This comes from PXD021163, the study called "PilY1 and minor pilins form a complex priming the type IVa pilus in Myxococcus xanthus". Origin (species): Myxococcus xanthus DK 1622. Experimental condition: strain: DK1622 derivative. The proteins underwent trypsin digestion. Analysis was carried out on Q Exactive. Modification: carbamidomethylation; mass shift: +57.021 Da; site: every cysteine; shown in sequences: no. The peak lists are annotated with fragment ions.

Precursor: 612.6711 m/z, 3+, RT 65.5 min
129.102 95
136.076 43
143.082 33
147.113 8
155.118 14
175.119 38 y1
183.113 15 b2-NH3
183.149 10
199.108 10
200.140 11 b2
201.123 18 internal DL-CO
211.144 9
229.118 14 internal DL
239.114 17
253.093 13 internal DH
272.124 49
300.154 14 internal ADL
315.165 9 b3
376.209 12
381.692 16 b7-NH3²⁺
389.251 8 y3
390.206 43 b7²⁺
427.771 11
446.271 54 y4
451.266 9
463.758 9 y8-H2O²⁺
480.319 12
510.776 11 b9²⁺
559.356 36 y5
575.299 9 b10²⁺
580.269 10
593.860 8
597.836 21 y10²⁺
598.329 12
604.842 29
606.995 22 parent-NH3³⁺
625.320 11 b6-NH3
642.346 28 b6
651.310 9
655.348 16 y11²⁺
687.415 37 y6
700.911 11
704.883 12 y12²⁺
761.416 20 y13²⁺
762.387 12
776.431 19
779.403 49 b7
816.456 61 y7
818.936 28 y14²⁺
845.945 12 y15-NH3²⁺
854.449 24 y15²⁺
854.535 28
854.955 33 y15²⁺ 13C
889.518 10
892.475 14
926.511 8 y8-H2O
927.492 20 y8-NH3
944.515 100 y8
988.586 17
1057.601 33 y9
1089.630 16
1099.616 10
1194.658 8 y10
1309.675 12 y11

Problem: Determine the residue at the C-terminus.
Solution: R, that is, arginine.

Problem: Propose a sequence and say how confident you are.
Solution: KADLVDHIQEQLGTLR 0.99